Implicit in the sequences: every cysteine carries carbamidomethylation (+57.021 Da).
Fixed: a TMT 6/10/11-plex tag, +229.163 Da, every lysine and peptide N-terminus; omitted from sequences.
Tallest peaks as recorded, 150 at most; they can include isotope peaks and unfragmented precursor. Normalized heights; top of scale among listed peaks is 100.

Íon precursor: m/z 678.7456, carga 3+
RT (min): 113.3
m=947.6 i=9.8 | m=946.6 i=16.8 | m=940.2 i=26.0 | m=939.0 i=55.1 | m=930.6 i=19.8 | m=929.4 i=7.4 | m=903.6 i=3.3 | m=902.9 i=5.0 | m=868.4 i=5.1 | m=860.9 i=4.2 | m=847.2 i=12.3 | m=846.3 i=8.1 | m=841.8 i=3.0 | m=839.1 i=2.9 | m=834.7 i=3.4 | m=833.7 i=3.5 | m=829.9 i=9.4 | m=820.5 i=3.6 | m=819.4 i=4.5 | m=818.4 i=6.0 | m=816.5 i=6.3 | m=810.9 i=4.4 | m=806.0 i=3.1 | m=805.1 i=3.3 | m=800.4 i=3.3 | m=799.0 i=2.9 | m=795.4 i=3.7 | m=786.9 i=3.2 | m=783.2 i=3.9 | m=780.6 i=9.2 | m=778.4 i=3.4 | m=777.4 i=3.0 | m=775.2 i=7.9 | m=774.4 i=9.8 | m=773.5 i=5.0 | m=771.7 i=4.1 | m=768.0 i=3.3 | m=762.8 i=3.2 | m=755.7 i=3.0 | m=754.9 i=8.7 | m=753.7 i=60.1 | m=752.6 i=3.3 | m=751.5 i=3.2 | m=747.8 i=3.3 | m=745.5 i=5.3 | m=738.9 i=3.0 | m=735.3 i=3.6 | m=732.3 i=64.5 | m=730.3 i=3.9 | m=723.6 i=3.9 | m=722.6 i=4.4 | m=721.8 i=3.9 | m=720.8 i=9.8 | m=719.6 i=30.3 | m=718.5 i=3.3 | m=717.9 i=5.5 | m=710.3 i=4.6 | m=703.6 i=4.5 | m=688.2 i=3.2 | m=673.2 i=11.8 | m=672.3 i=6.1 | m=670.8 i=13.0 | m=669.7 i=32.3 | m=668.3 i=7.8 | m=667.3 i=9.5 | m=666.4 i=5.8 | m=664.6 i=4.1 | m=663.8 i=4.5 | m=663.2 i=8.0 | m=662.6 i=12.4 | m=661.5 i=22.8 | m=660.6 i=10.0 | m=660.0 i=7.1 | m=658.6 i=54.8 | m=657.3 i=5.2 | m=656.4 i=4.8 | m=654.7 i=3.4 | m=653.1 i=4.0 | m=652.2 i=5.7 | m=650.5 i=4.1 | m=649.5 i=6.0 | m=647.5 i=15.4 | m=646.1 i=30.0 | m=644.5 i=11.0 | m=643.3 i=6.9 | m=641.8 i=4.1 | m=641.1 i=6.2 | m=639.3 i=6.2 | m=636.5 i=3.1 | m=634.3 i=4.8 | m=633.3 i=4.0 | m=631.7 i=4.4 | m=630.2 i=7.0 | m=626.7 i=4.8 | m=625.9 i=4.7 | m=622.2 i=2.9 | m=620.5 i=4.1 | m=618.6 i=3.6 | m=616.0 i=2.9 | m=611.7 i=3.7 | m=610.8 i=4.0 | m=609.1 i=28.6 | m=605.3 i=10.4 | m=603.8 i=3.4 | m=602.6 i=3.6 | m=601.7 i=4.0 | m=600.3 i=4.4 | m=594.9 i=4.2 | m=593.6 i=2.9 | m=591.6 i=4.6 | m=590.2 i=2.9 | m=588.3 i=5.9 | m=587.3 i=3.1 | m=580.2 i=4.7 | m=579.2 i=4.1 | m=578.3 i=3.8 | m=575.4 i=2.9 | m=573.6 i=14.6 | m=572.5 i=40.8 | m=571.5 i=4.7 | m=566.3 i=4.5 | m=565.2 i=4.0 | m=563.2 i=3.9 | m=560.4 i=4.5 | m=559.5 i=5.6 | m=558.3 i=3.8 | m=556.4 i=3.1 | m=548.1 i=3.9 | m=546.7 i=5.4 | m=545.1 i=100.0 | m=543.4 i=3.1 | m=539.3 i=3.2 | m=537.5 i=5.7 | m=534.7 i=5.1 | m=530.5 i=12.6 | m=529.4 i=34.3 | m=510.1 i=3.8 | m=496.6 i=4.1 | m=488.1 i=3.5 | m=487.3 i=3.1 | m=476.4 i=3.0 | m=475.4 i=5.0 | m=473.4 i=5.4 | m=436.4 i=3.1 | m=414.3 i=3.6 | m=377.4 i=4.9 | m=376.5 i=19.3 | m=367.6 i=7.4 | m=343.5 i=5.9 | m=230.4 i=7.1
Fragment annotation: 376.5 y1 +K, 475.4 y2 +V, 572.5 y3 +P, 719.6 y4 +F, 946.6 y6 +QV, 753.7 y9^2 +SKD, 414.3 b2 +IA, 529.4 b3 +D, 545.1 b6^2 +SKD, 609.1 b7^2 +Q, 658.6 b8^2 +V, 732.3 b9^2 +F, 780.6 b10^2 +P, 829.9 b11^2 +V, 377.4 y1 M+1, 530.5 b3 M+1, 573.6 y3 M+1, 720.8 y4 M+1, 947.6 y6 M+1
ID: IADSKDQVFPVK (99%)
Molecular formula: C85[13C]12H159N18[15N]3O25
Precursor mass error: +1.0 ppm
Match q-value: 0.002
Neutral mass: 2033.215 Da
Order not shown by the fragments: I1-A2, S4-D6

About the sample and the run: Sample from Mus musculus. The sample: strain: C2C12; material: myoblast cells; treatment: APEX-galectin-1 proximity labeling; extract: streptavidin enrichment of biotinylated proteins. The sample was digested using trypsin. Data were collected with CID fragmentation on Orbitrap Fusion. Fragment masses are of low resolution, good to about 0.5 m/z.